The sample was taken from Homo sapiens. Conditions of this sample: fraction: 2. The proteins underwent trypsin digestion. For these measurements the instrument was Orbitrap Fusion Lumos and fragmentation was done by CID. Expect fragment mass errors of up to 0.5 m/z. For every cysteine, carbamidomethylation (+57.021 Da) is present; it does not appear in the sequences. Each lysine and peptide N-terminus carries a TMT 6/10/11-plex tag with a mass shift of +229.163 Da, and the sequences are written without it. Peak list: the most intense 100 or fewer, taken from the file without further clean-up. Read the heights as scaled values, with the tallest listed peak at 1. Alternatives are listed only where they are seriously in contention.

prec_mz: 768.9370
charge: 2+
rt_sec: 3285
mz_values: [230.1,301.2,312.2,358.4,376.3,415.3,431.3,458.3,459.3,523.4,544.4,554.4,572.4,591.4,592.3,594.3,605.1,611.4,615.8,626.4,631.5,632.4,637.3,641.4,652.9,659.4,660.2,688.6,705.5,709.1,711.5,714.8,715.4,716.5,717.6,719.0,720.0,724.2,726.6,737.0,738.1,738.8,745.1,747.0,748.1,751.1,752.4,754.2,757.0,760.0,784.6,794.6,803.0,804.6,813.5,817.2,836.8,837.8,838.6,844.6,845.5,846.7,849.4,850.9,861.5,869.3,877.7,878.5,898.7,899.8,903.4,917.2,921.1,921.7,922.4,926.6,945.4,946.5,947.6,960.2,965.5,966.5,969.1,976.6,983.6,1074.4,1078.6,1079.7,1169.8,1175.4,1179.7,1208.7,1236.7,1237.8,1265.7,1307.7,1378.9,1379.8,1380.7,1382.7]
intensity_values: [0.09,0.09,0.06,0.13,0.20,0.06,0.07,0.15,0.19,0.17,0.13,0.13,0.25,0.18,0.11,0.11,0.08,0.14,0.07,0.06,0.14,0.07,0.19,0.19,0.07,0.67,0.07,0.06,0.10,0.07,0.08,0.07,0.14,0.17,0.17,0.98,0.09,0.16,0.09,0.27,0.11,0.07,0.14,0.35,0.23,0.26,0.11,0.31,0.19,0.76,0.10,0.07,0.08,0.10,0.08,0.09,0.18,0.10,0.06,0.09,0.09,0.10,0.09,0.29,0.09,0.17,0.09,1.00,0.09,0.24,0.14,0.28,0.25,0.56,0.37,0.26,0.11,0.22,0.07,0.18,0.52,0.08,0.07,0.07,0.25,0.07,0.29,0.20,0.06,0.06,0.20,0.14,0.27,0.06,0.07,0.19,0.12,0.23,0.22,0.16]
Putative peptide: AGTLSPGLGPQGPR (0.99)
Molecular formula: C64[13C]4H114N19[15N]O20; Theoretical neutral mass: 1535.8623 Da; Precursor error: -1.8 ppm; Bonds covered: 10 of 13; Protein: Inositol-pentakisphosphate 2-kinase (IPPK, Q9H8X2); Protein positions: 278-291; Protein's organism: Homo sapiens; Neutral mass: 1535.859 Da
Peak annotations: {"301.2": "b1", "312.2": "y3-NH3", "358.4": "b2", "431.3": "a3", "459.3": "b3", "544.4": "a4", "554.4": "y5 or b4-H2O", "572.4": "b4", "594.3": "y6-NH3", "611.4": "y6", "631.5": "a5", "641.4": "b5-H2O", "659.4": "b5", "660.2": "b5 13C", "760.0": "precursor-H2O 2+", "813.5": "b7", "861.5": "y9-NH3", "878.5": "y9", "926.6": "b8", "965.5": "y10", "966.5": "y10 13C", "983.6": "b9", "1078.6": "y11", "1079.7": "y11 13C", "1179.7": "y12", "1208.7": "b11", "1236.7": "y13", "1265.7": "b12"}